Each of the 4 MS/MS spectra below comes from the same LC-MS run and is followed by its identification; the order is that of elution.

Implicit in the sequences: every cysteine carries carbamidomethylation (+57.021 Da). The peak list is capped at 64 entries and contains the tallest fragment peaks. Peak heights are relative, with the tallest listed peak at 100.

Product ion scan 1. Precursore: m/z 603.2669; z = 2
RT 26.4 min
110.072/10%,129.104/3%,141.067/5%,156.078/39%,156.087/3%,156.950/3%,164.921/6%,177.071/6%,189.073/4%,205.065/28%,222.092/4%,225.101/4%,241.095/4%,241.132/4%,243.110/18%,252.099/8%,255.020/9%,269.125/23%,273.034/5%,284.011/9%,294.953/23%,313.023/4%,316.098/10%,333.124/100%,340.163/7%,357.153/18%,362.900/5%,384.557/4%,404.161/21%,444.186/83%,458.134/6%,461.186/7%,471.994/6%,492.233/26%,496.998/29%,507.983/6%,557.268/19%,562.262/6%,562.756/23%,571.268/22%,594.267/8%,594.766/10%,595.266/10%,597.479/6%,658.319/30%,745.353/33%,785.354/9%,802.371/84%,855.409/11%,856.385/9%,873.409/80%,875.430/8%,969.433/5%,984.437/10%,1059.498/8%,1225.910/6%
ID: M[Oxidation]GQAGSTISNSH (confidence 99%)
Molecular formula: C46H76N16O20S
Theoretical neutral mass: 1204.5143 Da
Protein: Gap junction alpha-1 protein (GJA1, P17302)
Peak assignments: 110.07: H immonium, 141.07: b2-CH4SO, 156.08: y1, 177.07: a2, 205.07: b2, 225.10: y2-H2O, 243.11: y2, 269.13: b3-CH4SO, 316.10: b3-NH3, 333.12: b3, 340.16: b4-CH4SO, 357.15: y3, 404.16: b4, 444.19: y4, 461.19: b5, 492.23: y10-H2O++, 557.27: y5, 571.27: parent-CH4SO++, 594.27: parent-H2O++, 594.77: parent-H2O++ isotope, 595.27: parent-H2O++ 2nd isotope, 658.32: y6, 745.35: y7, 802.37: y8, 856.39: y9-NH3, 873.41: y9, 984.44: y10-NH3

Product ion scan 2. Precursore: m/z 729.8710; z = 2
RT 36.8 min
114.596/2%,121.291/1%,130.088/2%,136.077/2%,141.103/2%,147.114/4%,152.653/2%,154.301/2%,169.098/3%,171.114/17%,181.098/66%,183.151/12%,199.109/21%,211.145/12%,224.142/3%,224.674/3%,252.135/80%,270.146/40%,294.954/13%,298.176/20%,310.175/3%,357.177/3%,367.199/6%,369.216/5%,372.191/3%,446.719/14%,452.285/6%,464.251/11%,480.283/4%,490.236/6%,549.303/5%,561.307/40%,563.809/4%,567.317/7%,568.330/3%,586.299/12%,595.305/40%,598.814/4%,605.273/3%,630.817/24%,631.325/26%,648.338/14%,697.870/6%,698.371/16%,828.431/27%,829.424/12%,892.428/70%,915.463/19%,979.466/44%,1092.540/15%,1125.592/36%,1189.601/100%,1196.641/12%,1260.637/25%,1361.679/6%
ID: PTAPLSPM[Oxidation]SPPGYK (confidence 99%)
Molecular formula: C66H103N15O20S
Theoretical neutral mass: 1457.7225 Da
Protein: Gap junction alpha-1 protein (GJA1, P17302)
Peak assignments: 130.09: y1-NH3, 136.08: Y immonium, 141.10: internal AP-CO, 147.11: y1, 169.10: internal AP, 171.11: a2, 181.10: b2-H2O, 183.15: internal PL-CO, 199.11: b2, 211.15: internal PL, 252.14: b3-H2O, 270.15: b3, 298.18: internal PLS, 310.18: y2, 367.20: b4, 369.22: internal APLS, 446.72: y8++, 464.25: y4, 480.28: b5, 490.24: y9++, 549.30: b6-H2O, 561.31: y5, 567.32: b6, 586.30: y11-H2O++, 595.31: y11++, 630.82: y12++, 648.34: y6, 697.87: parent-CH4SO++, 828.43: y8-CH4SO, 892.43: y8, 915.46: y9-CH4SO, 979.47: y9, 1092.54: b11, 1125.59: y11-CH4SO, 1189.60: y11, 1196.64: y12-CH4SO, 1260.64: y12, 1361.68: y13

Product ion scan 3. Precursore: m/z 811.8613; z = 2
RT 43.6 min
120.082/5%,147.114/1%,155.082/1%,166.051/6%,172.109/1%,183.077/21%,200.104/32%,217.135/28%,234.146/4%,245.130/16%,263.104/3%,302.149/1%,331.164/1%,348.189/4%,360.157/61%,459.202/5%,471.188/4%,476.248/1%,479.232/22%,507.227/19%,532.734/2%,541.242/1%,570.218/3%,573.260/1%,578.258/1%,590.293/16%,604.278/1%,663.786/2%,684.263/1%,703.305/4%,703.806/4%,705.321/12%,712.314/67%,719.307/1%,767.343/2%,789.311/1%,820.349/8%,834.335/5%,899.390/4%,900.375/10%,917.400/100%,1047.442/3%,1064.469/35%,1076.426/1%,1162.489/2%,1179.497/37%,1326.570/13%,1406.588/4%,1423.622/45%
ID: AQPFDFPDDNQNSK (confidence 99%)
Molecular formula: C70H99N19O26
Theoretical neutral mass: 1621.7009 Da
Protein: Gap junction alpha-1 protein (GJA1, P17302)
Peak assignments: 120.08: F immonium, 147.11: y1, 172.11: a2, 183.08: b2-NH3, 200.10: b2, 217.14: internal PF-CO, 234.15: y2, 245.13: internal PF, 263.10: internal FD, 331.16: y3-NH3, 348.19: y3, 360.16: internal PFD, 459.20: y8++, 476.25: y4, 507.23: internal PFDF, 532.73: y9++, 541.24: b5-H2O, 570.22: internal PDDNQ, 573.26: y5-NH3, 590.29: y5, 604.28: internal PFDFP, 663.79: y11++, 684.26: internal PDDNQN, 703.31: y12-H2O++, 703.81: y12-NH3++, 705.32: y6, 712.31: y12++, 719.31: internal PFDFPD, 767.34: y13-H2O++, 820.35: y7, 899.39: y8-H2O, 900.38: y8-NH3, 917.40: y8, 1047.44: y9-NH3, 1064.47: y9, 1179.50: y10, 1326.57: y11, 1406.59: y12-NH3, 1423.62: y12

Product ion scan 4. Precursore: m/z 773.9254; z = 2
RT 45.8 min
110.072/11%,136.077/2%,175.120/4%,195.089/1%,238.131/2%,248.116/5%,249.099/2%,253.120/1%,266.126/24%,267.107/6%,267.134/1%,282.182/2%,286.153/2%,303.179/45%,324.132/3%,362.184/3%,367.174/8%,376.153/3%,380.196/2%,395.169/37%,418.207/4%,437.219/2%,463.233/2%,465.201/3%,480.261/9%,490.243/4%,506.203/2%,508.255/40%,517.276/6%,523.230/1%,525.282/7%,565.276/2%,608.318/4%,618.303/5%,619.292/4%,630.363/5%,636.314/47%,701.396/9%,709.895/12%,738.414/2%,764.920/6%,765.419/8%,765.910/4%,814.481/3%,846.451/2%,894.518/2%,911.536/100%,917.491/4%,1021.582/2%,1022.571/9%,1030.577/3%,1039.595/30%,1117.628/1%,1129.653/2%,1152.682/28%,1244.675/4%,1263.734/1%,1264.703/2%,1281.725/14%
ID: AGHELQPLAIVDQR (confidence 99%)
Molecular formula: C67H111N21O21
Theoretical neutral mass: 1545.8263 Da
Protein: Gap junction alpha-1 protein (GJA1, P17302)
Peak assignments: 110.07: H immonium, 175.12: y1, 195.09: internal GH, 238.13: a3, 248.12: b3-H2O, 266.13: b3, 282.18: internal PLA, 286.15: y2-NH3, 303.18: y2, 324.13: internal GHE, 362.18: internal HEL-H2O, 367.17: a4, 380.20: internal HEL, 395.17: b4, 418.21: y3, 437.22: internal GHEL, 480.26: a5, 490.24: b5-H2O, 508.26: b5, 517.28: y4, 608.32: a6, 618.30: b6-H2O, 619.29: b6-NH3, 630.36: y5, 636.31: b6, 701.40: y6, 709.90: y12++, 764.92: parent-H2O++, 765.42: parent-NH3++, 814.48: y7, 846.45: b8, 894.52: y8-NH3, 911.54: y8, 917.49: b9, 1021.58: y9-H2O, 1022.57: y9-NH3, 1030.58: b10, 1039.60: y9, 1129.65: b11, 1152.68: y10, 1244.68: b12, 1264.70: y11-NH3, 1281.73: y11

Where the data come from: The sample comes from Homo sapiens. The fragments were produced by HCD.